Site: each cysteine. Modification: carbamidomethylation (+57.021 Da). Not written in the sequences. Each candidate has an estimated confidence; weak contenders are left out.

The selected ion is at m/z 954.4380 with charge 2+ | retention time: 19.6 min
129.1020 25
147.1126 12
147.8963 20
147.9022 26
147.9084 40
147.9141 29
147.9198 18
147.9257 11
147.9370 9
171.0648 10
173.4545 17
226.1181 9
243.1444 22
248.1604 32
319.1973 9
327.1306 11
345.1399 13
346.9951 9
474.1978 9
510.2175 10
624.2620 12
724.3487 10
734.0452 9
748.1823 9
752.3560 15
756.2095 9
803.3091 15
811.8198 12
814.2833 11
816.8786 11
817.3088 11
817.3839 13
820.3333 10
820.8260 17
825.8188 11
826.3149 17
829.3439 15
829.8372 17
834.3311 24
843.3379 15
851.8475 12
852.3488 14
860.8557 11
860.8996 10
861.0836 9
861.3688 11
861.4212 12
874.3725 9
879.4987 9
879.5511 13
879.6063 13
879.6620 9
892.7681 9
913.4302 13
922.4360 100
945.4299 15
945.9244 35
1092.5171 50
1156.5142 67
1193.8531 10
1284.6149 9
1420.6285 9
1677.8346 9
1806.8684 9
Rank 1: STSSFNKPM[Oxidation]STSGSSSATK
Confidence: 0.90
Chemical formula: C76H126N22O33S; Calculated mass: 1906.8578 Da; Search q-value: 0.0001; Source protein: Lipoprotein (SMUL_0143, A0AA86DY89); Position in protein: 162-180; Protein's organism: Sulfurospirillum multivorans; Observed mass: 1906.861 Da; Order not fixed by the main ion series: S1-S3, S4-F5, P8-T11, S12-S16
Fragment matches:
129.1020 25 y1-H2O
147.1126 12 y1
147.8963 20 ?
147.9022 26 ?
147.9084 40 ?
147.9141 29 ?
147.9198 18 ?
147.9257 11 ?
147.9370 9 ?
171.0648 10 ?
173.4545 17 ?
226.1181 9 ?
243.1444 22 ?
248.1604 32 y2
319.1973 9 y3
327.1306 11 ?
345.1399 13 b4-H2O
346.9951 9 ?
474.1978 9 ?
510.2175 10 b5
624.2620 12 b6
724.3487 10 y8
734.0452 9 ?
748.1823 9 ?
752.3560 15 b7
756.2095 9 ?
803.3091 15 ?
811.8198 12 ?
814.2833 11 ?
816.8786 11 y16²⁺
817.3088 11 ?
817.3839 13 y16²⁺ iso1
820.3333 10 ?
820.8260 17 ?
825.8188 11 ?
826.3149 17 ?
829.3439 15 ?
829.8372 17 ?
834.3311 24 ?
843.3379 15 ?
851.8475 12 ?
852.3488 14 ?
860.8557 11 ?
860.8996 10 ?
861.0836 9 ?
861.3688 11 ?
861.4212 12 ?
874.3725 9 ?
879.4987 9 ?
879.5511 13 ?
879.6063 13 ?
879.6620 9 ?
892.7681 9 ?
913.4302 13 ?
922.4360 100 p-CH4SO²⁺
945.4299 15 p-H2O²⁺
945.9244 35 p-NH3²⁺
1092.5171 50 y12-CH4SO
1156.5142 67 y12
1193.8531 10 ?
1284.6149 9 y13
1420.6285 9 ?
1677.8346 9 ?
1806.8684 9 ?

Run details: Species listed for the study: Sulfurospirillum multivorans and Sulfurospirillum cavolei NBRC 109482. The digest was prepared with trypsin. Fragment spectra were generated by HCD and measured on Orbitrap Fusion.